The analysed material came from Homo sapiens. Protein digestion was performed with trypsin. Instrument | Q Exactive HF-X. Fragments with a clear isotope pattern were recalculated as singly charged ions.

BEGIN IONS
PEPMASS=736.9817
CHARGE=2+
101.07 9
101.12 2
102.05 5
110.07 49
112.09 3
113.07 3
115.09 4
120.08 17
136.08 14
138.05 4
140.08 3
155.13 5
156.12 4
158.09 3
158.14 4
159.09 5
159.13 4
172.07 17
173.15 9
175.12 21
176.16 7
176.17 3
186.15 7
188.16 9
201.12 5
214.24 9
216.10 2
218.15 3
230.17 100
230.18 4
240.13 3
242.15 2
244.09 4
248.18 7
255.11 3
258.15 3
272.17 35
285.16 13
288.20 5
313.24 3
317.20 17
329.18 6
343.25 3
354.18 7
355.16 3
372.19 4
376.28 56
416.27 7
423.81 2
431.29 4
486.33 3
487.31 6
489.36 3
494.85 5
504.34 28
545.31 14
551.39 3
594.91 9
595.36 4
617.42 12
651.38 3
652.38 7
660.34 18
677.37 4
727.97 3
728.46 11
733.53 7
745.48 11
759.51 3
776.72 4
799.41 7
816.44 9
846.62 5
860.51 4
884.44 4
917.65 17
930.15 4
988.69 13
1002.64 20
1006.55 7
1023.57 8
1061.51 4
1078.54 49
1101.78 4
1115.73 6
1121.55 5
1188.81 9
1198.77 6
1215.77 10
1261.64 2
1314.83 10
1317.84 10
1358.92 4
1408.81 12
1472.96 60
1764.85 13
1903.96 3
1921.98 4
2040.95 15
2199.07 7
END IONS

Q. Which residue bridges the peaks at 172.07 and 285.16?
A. Spacing 113.09 -> leucine or isoleucine (L/I), residue mass 113.08.

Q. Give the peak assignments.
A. 172.07 = b2; 230.17 = whole tag; 285.16 = b3; 354.18 = b4-H2O; 355.16 = b4-NH3; 372.19 = b4; 376.28 = y1; 494.85 = y5++; 551.39 = y6++; 594.91 = y7++; 727.97 = p-H2O++; 733.53 = y2; 846.62 = y3; 917.65 = y4; 988.69 = y5; 1101.78 = y6; 1188.81 = y7; 1358.92 = y9; 1472.96 = p

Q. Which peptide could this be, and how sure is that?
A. NGLSLAALK(+229.16)K(+229.16) [confident, 99%]

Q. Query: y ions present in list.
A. y1, y2, y3, y4, y5, y6, y7 and y9.

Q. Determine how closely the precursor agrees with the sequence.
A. The calculated value is m/z 736.9819, and the resulting error is -0.2 ppm.

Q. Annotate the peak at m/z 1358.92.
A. The ion at m/z 1358.92 is y9, corresponding to the last 9 residues (GLSLAALKK), charge 1+.

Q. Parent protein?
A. Histone H1.5 (H1-5, P16401), residues 58 to 67.